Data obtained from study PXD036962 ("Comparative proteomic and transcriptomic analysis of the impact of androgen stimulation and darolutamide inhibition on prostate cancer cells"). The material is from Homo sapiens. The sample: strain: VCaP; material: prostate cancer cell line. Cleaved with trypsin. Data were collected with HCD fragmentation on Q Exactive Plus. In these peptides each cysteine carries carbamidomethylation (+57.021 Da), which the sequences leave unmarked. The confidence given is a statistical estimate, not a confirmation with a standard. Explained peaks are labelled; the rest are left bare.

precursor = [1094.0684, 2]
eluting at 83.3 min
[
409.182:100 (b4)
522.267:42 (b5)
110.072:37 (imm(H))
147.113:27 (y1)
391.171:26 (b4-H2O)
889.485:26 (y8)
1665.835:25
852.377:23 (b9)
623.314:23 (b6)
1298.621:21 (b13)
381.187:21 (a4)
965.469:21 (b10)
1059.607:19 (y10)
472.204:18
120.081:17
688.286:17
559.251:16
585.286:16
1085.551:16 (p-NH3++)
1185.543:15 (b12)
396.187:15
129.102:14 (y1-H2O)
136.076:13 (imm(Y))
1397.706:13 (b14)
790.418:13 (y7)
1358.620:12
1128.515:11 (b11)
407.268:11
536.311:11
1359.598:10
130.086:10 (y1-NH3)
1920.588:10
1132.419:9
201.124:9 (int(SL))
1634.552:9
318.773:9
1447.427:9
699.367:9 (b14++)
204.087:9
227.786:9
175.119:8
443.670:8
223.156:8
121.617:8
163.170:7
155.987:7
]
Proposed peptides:
* [Formyl]-VGSHITGGDIYGIVSENSLIK [less likely, 35%]
* VGS[Formyl]HITGGDIYGIVSENSLIK [less likely, 35%]
* none of these [less likely, 30%]
Measured neutral mass: 2186.122 Da